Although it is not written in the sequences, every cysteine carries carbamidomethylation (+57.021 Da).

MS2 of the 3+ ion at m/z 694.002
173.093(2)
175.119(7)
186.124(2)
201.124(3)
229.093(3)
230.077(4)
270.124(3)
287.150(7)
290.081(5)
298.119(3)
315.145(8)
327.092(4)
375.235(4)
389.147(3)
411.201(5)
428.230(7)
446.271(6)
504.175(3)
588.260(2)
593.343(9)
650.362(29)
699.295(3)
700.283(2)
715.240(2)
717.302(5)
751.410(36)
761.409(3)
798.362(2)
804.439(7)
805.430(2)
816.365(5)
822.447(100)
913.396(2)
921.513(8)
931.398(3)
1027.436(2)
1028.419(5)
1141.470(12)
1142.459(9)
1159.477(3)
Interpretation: QWICEVDNNVATGFATVR
Assignment confidence: 99%
Modified residues: only the fixed ones
Chemical formula: C90H138N26O29S
Monoisotopic mass: 2078.9844 Da
Cleavages seen: 14 of 17
From protein: Uncharacterized protein (NVIE_026960, A0A060HND6)
Taxon: Nitrososphaera viennensis
Measured neutral mass: 2078.984 Da
Fragment matches: 173.093: int(AT), 175.119: y1, 201.124: int(TV), 229.093: int(NN), 230.077: int(DN), 287.150: a2, 290.081: int(CE), 298.119: b2-NH3, 315.145: b2, 375.235: y3, 389.147: int(CEV), 411.201: b3-NH3, 428.230: b3, 446.271: y4, 504.175: int(CEVD), 588.260: b4, 593.343: y5, 650.362: y6, 699.295: b5-H2O, 717.302: b5, 751.410: y7, 798.362: b6-H2O, 804.439: y8-H2O, 816.365: b6, 822.447: y8, 913.396: b7-H2O, 921.513: y9, 931.398: b7, 1027.436: b8-H2O, 1028.419: b8-NH3, 1141.470: b9-H2O, 1142.459: b9-NH3, 1159.477: b9

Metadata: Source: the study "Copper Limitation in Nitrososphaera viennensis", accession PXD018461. The material is from Nitrososphaera viennensis EN76. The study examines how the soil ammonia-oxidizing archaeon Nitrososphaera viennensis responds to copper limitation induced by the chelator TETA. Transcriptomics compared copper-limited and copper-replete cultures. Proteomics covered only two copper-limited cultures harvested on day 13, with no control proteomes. Recorded for this sample: strain: EN76; material: cells; treatment: copper limitation (TETA chelator); time: 13 days; extract: TRIzol protein extract. Digested with trypsin. Instrument: Q Exactive Plus. Note that fragments of known charge are reported as if singly charged.